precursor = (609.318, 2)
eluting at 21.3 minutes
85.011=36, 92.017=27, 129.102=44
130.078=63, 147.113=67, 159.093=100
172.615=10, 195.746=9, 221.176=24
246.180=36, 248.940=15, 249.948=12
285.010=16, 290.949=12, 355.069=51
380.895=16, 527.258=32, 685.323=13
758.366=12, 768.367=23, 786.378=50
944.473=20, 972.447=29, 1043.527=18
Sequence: RAPSDTGTWVK [0.99]
PTMs: none
Cleavages seen: 5 of 10
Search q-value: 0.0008
Source protein: Lysozyme (lytC, A0A0H2XFA2)
Protein's organism: Streptococcus pneumoniae
Order taken from the database: R1-D5, T6-G7
Peak assignments:
85.011=36 "?", 92.017=27 "?", 129.102=44 "y1-H2O"
130.078=63 "?", 147.113=67 "y1", 159.093=100 "immonium W"
172.615=10 "?", 195.746=9 "?", 221.176=24 "?"
246.180=36 "y2", 248.940=15 "?", 249.948=12 "?"
285.010=16 "?", 290.949=12 "?", 355.069=51 "?"
380.895=16 "?", 527.258=32 "b5", 685.323=13 "b7"
758.366=12 "?", 768.367=23 "b8-H2O", 786.378=50 "b8"
944.473=20 "?", 972.447=29 "b9", 1043.527=18 "y10-H2O"

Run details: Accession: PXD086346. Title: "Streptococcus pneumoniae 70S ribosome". The sample was taken from Streptococcus pneumoniae TIGR4. Sample conditions: strain: TIGR4; material: purified 70S ribosome; genotype: wild type; extract: in-gel trypsin digest, three gel slices. The proteins were cleaved with trypsin. MS/MS acquired on Q Exactive HF.